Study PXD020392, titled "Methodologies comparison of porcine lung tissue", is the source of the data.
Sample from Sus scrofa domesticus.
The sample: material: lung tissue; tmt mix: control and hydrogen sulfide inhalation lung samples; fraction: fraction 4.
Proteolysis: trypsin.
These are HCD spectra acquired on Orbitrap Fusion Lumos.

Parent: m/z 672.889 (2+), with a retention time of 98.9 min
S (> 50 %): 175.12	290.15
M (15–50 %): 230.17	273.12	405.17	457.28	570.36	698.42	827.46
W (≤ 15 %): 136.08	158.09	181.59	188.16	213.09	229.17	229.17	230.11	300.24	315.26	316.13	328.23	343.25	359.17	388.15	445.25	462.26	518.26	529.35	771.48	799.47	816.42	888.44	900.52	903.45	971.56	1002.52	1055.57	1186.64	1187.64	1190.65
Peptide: [+229.1629]-LVSLEEAQAR
Chance of being right: 99%
Modifications: a TMT 6/10/11-plex tag on the N-terminus; Molecular formula: C55[13C]4H102N15[15N]O19; Calculated mass: 1343.7612 Da; Bond coverage: 7 of 9; Neutral mass: 1343.763 Da
Fragment matches:
175.12	y1
445.25	y4
816.42	y7
903.45	y8
1002.52	y9
343.25	b1
529.35	b3
771.48	b5
900.52	b6
971.56	b7
158.09	y1-NH3
315.26	a1
230.17	intact tag